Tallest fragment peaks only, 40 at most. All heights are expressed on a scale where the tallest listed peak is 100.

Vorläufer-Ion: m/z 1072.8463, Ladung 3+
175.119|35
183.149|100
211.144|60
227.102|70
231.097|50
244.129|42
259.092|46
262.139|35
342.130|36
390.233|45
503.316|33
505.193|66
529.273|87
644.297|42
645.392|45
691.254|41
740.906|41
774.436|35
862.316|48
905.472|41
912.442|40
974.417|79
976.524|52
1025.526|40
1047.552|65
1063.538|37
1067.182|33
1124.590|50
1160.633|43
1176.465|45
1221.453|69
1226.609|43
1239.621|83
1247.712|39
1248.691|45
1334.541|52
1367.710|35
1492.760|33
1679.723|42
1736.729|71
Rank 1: GERPTLEEIVDKIGPFTSASDGTGDDAGPER
Confidence in the match: 90%
Other contenders: none
Formula: C135H214N38O53; Theoretical neutral mass: 3215.5218 Da; Explained intensity: 49%; Bonds covered: 13 of 30; Protein: Homocysteine S-methyltransferase family protein (SPO1884, Q5LS84); Taxon: Ruegeria pomeroyi; Precursor neutral mass: 3215.517 Da; Order taken from the database: G1-E8, P15-T17, S18-A19, S20-D21, G22-D25, A27-E30
Peak labels:
175.119|35 y1+
183.149|100 unassigned
211.144|60 unassigned
227.102|70 internal-PE
231.097|50 unassigned
244.129|42 internal-DK
259.092|46 unassigned
262.139|35 b5-H2O++
342.130|36 unassigned
390.233|45 unassigned
503.316|33 unassigned
505.193|66 unassigned
529.273|87 y5+
644.297|42 y6+
645.392|45 unassigned
691.254|41 unassigned
740.906|41 b13++
774.436|35 unassigned
862.316|48 unassigned
905.472|41 unassigned
912.442|40 b8+
974.417|79 y10+
976.524|52 b18-H2O++
1025.526|40 b9+
1047.552|65 unassigned
1063.538|37 unassigned
1067.182|33 parent-NH3+++
1124.590|50 b10+
1160.633|43 unassigned
1176.465|45 y12+
1221.453|69 unassigned
1226.609|43 unassigned
1239.621|83 b11+
1247.712|39 unassigned
1248.691|45 unassigned
1334.541|52 y14+
1367.710|35 b12+
1492.760|33 unassigned
1679.723|42 y17+
1736.729|71 y18+
Likely also present: EETPEYDADGNPIVTEDDEDEDDQANMSLAAMEAALKDK, 4+, precursor 1071.96. Ions: b2+ 259.09, y3+ 390.23, y4+ 503.32, y6+ 645.39, y7+ 774.44, y8+ 905.47, y10+ 1047.55, y11+ 1160.63, b11+ 1221.45

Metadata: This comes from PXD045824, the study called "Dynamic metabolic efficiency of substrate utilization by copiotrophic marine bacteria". The study's record names Alteromonas macleodii and Ruegeria pomeroyi DSS-3. Experimental condition: strain: DSS-3; material: cells; medium: glucose + acetate. Digestion was done with trypsin. Note that the instrument was Orbitrap Fusion.